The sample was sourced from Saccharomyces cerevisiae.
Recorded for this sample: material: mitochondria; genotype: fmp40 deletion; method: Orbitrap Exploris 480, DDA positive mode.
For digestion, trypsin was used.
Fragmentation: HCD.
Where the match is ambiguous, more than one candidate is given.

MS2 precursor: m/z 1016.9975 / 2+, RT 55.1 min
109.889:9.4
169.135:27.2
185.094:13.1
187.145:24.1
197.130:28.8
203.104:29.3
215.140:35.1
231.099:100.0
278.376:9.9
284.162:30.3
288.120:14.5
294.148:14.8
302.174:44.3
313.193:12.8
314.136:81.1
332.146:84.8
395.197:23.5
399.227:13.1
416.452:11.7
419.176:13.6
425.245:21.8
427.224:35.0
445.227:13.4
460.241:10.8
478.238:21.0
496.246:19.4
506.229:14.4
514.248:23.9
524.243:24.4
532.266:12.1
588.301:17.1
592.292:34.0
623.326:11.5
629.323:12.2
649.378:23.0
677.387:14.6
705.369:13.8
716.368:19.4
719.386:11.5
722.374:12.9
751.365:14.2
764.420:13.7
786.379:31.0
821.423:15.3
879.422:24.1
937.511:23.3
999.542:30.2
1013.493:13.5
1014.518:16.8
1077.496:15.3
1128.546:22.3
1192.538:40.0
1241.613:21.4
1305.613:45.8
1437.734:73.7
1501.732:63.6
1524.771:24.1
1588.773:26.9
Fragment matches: 294.148 [y_2], 395.197 [y_3], 524.243 [y_4], 786.379 [y_6], 1077.496 [y_8], 1192.538 [y_9], 1305.613 [y_10], 1501.732 [y_12], 751.365 [y_12++], 1588.773 [y_13], 231.099 [b_2], 332.146 [b_3], 445.227 [b_4], 532.266 [b_5], 629.323 [b_6], 460.241 [y_4-CH4SO], 506.229 [y_4-H2O], 722.374 [y_6-CH4SO], 1013.493 [y_8-CH4SO], 1241.613 [y_10-CH4SO], 1437.734 [y_12-CH4SO], 1524.771 [y_13-CH4SO], 314.136 [b_3-H2O], 427.224 [b_4-H2O], 514.248 [b_5-H2O], 203.104 [a_2], 169.135 [int(PV-CO)], 185.094 [int(SP)], 187.145 [int(TL-CO)], 197.130 [int(PV)], 215.140 [int(TL)], 284.162 [int(SPV)], 302.174 [int(TLS)], 399.227 [int(TLSP)], 425.245 [int(PVID)], 588.301 [int(PVIDY)], 716.368 [int(PVIDYQ)]
First choice: TETLSPVIDYQYVETM[+15.9949]K [confident, 99%]
Molecular formula: C90H141N19O32S; Mass error: +4.6 ppm; Explained intensity: 76%; Backbone bonds with an ion: 12 of 16; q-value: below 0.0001; Protein: Lysine--tRNA ligase, mitochondrial (MSK1, P32048); Taxon: Saccharomyces cerevisiae; Measured neutral mass: 2031.980 Da; Stretches of unproven order: T1-E2, Y10-Q11, Y12-V13, M16-K17